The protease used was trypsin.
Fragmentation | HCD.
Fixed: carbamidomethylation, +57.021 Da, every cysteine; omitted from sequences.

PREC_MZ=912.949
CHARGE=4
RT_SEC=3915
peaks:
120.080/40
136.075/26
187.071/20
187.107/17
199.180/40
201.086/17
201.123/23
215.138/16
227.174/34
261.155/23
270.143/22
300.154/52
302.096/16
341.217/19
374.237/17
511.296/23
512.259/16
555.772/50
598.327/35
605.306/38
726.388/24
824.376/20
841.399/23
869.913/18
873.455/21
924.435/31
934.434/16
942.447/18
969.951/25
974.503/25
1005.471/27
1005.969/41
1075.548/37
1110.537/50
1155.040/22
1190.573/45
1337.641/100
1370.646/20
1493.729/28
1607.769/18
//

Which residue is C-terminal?
That is lysine (K).

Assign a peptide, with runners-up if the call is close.
ILNANDEATVSVLGELAAEMNGVFDTTFQSHLNK (99%)

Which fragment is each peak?
| m/z | ion |
|---|---|
| 120.080 | Imm-F |
| 187.071 | internal GE |
| 187.107 | internal VS |
| 199.180 | a2 |
| 201.086 | internal EA |
| 201.123 | internal TV |
| 227.174 | b2 |
| 261.155 | y2 |
| 300.154 | internal LGE |
| 341.217 | b3 |
| 374.237 | y3 |
| 511.296 | y4 |
| 598.327 | y5 |
| 726.388 | y6 |
| 824.376 | b8-NH3 |
| 841.399 | b8 |
| 869.913 | y15 2+ |
| 873.455 | y7 |
| 924.435 | b9-H2O |
| 934.434 | y16 2+ |
| 942.447 | b9 |
| 969.951 | y17 2+ |
| 974.503 | y8 |
| 1005.471 | y18 2+ |
| 1005.969 | y18 2+ isotope |
| 1075.548 | y9 |
| 1110.537 | b11-H2O |
| 1155.040 | y21 2+ |
| 1190.573 | y10 |
| 1337.641 | y11 |
| 1493.729 | y13 |
| 1607.769 | y14 |